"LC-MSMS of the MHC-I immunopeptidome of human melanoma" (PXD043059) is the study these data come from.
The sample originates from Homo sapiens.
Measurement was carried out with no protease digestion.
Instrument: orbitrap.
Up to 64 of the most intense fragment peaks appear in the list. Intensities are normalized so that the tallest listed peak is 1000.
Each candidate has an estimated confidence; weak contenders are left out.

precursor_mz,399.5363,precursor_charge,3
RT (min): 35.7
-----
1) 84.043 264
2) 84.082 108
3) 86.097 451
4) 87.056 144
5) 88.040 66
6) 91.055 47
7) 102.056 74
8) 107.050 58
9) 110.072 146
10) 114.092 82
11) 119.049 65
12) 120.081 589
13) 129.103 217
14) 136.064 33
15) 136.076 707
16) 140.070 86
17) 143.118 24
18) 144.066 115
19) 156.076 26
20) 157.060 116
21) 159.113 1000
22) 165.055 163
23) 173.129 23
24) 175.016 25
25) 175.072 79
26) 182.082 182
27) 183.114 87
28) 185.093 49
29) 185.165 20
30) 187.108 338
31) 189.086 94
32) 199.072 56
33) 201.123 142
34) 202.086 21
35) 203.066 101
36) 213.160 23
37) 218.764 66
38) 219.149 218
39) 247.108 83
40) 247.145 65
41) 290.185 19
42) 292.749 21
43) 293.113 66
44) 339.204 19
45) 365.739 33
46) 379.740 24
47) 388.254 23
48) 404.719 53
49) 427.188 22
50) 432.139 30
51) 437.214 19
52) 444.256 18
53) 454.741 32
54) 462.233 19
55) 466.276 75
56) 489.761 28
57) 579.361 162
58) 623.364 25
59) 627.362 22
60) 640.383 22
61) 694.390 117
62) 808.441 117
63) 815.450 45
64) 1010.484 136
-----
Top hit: SVSDNDIRKY
Posterior probability: 0.99
Competing matches: nothing close
Mods: none
Formula: C50H81N15O19
Precursor error: +3.1 ppm
Bonds covered: 7 of 9
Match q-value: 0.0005
Protein match: Transitional endoplasmic reticulum ATPase (VCP, P55072)
Protein positions: 746-755
Precursor neutral mass: 1195.587 Da
Order not shown by the fragments: S1-V2, R8-K9
Peak annotations:
- y1, 182.082
- y3, 466.276
- y4, 579.361
- y4²⁺, 290.185
- y5, 694.390
- y6, 808.441
- y6²⁺, 404.719
- y7²⁺, 462.233
- y8, 1010.484
- b2, 187.108
- a2, 159.113
- SD-CO internal, 175.072
- SD internal, 203.066
- SDND internal, 432.139
- immonium K-NH3, 84.082
- immonium L/I, 86.097
- immonium N, 87.056
- immonium D, 88.040
- immonium Y, 136.076